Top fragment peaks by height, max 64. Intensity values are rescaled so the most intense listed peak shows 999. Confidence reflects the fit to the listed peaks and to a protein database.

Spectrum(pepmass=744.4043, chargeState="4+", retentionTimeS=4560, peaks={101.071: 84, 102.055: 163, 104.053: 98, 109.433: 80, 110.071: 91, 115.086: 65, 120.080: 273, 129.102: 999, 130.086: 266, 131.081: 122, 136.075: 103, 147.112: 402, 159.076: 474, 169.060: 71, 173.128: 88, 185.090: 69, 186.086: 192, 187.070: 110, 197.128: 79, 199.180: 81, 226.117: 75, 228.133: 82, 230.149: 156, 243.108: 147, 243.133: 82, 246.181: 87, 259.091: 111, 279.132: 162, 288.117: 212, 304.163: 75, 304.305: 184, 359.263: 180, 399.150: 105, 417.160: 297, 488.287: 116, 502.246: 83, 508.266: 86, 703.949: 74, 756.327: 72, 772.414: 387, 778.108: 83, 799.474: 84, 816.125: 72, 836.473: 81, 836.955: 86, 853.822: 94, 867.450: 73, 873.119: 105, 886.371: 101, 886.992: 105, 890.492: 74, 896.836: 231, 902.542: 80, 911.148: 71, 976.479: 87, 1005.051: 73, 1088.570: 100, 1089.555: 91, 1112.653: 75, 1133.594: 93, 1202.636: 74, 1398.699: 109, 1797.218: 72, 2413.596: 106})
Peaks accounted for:
imm(E)	102.06
imm(F)	120.08
y1-H2O	129.10
y1-NH3	130.09
a2	131.08
y1	147.11
b2	159.08
y2	246.18
b3	288.12
y3	359.26
b4-H2O	399.15
b4	417.16
y14++	772.41
y15++	836.47
y16++	886.99
b9	976.48
b10	1089.56
b11	1202.64
Proposed sequence: TGEEINFGKLITKPSEGTTLRVEDLVK [0.90]
Modified residues: none | Precursor mass error: -4.8 ppm | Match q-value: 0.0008 | Source protein: Double-strand break repair protein MRE11 (MRE11, P49959) | Observed mass: 2973.588 Da | Order not fixed by the main ion series: T1-G2, I5-K9, P14-D24

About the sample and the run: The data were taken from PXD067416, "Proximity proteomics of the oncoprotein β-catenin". Organism of origin: Homo sapiens. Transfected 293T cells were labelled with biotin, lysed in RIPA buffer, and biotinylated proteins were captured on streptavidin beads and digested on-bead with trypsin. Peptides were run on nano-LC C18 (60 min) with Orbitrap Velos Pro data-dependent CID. Experimental condition: strain: HEK293T; material: cells, streptavidin pull-down of biotinylated proteins; treatment: biotin; dose: 500 µM biotin; time: 0.5 h biotin labelling; medium: DMEM with 10% fetal bovine serum. The peptides result from digestion with trypsin. The instrument in this experiment was LTQ Orbitrap Velos; ions were fragmented by HCD.